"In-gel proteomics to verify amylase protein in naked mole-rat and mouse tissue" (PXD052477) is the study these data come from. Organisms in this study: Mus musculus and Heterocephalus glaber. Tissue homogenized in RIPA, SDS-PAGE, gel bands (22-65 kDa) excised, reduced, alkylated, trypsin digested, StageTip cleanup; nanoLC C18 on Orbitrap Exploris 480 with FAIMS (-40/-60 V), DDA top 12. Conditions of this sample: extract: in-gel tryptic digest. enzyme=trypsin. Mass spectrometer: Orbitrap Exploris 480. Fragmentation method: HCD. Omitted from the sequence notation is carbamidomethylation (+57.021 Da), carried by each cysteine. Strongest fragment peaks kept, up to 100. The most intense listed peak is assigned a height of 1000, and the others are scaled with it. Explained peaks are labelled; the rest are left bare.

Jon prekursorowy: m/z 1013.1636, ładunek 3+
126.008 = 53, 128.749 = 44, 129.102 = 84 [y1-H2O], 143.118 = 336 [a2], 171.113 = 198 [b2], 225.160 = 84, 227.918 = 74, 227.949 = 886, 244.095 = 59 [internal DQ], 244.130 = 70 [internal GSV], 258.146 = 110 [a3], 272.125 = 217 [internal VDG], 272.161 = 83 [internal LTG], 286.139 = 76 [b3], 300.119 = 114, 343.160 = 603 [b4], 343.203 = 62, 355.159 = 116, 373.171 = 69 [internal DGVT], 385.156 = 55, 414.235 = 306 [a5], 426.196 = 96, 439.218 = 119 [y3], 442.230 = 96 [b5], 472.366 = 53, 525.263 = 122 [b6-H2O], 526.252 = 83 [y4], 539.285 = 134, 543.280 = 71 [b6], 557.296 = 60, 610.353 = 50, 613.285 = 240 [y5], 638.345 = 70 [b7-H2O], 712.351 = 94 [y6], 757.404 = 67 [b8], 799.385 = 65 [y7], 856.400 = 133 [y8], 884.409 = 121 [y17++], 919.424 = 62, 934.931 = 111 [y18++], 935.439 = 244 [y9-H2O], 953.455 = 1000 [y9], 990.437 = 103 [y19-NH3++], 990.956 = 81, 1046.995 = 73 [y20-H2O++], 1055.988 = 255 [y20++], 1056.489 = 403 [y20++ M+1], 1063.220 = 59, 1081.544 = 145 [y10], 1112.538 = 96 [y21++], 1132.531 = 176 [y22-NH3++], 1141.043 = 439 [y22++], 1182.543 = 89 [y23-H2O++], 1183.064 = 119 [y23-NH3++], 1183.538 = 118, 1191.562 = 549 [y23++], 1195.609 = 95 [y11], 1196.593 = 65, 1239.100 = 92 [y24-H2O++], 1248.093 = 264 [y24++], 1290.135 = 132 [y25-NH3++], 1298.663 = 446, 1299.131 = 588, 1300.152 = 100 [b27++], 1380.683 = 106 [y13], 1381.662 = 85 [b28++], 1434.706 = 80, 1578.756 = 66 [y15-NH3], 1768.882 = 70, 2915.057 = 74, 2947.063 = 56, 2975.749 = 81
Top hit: AVDGVTLTGINQTGDQSGQNKPGSVSSYEK, firm, 99%
Mods: none
Calculated mass: 3036.4636 Da
Intensity explained: 69%
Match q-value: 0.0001
Organism: Mus musculus
Order taken from the database: A1-V2, N11-Q12, G14-S17, G18-Q19, E29-K30